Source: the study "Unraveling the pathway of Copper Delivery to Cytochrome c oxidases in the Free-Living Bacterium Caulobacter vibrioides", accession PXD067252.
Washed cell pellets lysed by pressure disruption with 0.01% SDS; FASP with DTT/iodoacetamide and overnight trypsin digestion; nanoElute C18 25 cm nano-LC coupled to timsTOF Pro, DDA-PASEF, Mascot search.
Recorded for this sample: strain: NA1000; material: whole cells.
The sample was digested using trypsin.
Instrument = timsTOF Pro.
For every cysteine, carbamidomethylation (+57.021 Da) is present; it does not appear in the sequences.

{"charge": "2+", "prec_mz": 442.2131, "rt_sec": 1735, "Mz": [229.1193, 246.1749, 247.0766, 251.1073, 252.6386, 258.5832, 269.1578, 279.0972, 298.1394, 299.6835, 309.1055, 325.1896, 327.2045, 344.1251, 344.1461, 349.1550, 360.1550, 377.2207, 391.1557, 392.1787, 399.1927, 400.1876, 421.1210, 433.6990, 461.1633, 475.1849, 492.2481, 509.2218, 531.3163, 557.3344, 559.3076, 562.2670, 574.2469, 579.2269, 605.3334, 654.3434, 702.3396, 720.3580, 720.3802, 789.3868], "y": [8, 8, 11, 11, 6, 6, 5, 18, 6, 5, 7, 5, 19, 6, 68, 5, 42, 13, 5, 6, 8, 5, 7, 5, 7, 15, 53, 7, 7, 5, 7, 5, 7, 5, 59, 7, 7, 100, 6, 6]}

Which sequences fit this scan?
* YDIDMVK, high, 98%

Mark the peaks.
377.2207  y3+
492.2481  y4+
605.3334  y5+
720.3580  y6+
279.0972  b2+
392.1787  b3+
433.6990  p-NH3++
229.1193  internal-DI
247.0766  internal-DM
344.1461  internal-DID
360.1550  internal-IDM
475.1849  internal-DIDM

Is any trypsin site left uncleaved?
None present.

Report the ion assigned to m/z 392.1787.
The peak at m/z 392.1787 is the ion b3+, which here means the first 3 residues (YDI), charge 1+.